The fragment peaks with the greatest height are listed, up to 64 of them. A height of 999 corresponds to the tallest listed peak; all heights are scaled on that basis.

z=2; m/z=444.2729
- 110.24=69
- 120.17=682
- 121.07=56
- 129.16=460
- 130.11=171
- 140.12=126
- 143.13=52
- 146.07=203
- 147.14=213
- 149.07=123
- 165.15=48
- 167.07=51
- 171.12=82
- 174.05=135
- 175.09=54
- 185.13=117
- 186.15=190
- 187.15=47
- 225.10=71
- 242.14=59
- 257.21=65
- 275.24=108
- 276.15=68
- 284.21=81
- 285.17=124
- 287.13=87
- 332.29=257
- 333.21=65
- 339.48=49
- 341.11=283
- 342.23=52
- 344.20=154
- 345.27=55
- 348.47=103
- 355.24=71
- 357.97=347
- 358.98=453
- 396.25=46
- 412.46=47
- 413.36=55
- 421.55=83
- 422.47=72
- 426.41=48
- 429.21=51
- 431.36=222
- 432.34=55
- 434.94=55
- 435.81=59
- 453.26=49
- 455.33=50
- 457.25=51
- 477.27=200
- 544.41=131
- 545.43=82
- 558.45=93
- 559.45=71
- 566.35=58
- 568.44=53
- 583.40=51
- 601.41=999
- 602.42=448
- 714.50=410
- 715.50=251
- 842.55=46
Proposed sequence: [Acetyl]-MIGLVGKK
Confidence: 0.99
Modifications: acetylation on the N-terminus
Elemental formula: C40H74N10O10S
Monoisotopic mass: 886.5310 Da
Mass error: +0.3 ppm
Matched intensity: 48%
Backbone bonds with an ion: 7 of 7
Assignments:
- 110.24=69 = none
- 120.17=682 = none
- 121.07=56 = none
- 129.16=460 = y1-H2O
- 130.11=171 = none
- 140.12=126 = none
- 143.13=52 = none
- 146.07=203 = a1
- 147.14=213 = y1
- 149.07=123 = none
- 165.15=48 = none
- 167.07=51 = none
- 171.12=82 = none
- 174.05=135 = b1
- 175.09=54 = none
- 185.13=117 = none
- 186.15=190 = none
- 187.15=47 = none
- 225.10=71 = none
- 242.14=59 = none
- 257.21=65 = y2-H2O
- 275.24=108 = y2
- 276.15=68 = none
- 284.21=81 = none
- 285.17=124 = none
- 287.13=87 = b2
- 332.29=257 = y3
- 333.21=65 = none
- 339.48=49 = none
- 341.11=283 = none
- 342.23=52 = none
- 344.20=154 = b3
- 345.27=55 = none
- 348.47=103 = none
- 355.24=71 = none
- 357.97=347 = y7++
- 358.98=453 = none
- 396.25=46 = none
- 412.46=47 = none
- 413.36=55 = y4-H2O
- 421.55=83 = none
- 422.47=72 = none
- 426.41=48 = none
- 429.21=51 = none
- 431.36=222 = y4
- 432.34=55 = y4 isotope
- 434.94=55 = none
- 435.81=59 = none
- 453.26=49 = none
- 455.33=50 = none
- 457.25=51 = b4
- 477.27=200 = none
- 544.41=131 = y5
- 545.43=82 = none
- 558.45=93 = none
- 559.45=71 = none
- 566.35=58 = none
- 568.44=53 = none
- 583.40=51 = y6-H2O
- 601.41=999 = y6
- 602.42=448 = y6 isotope
- 714.50=410 = y7
- 715.50=251 = none
- 842.55=46 = none

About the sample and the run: Protein cleavage by trypsin. The mass spectrometer used was Orbitrap Fusion, with HCD as the fragmentation method. MS2 resolution: low (0.5 m/z tolerance).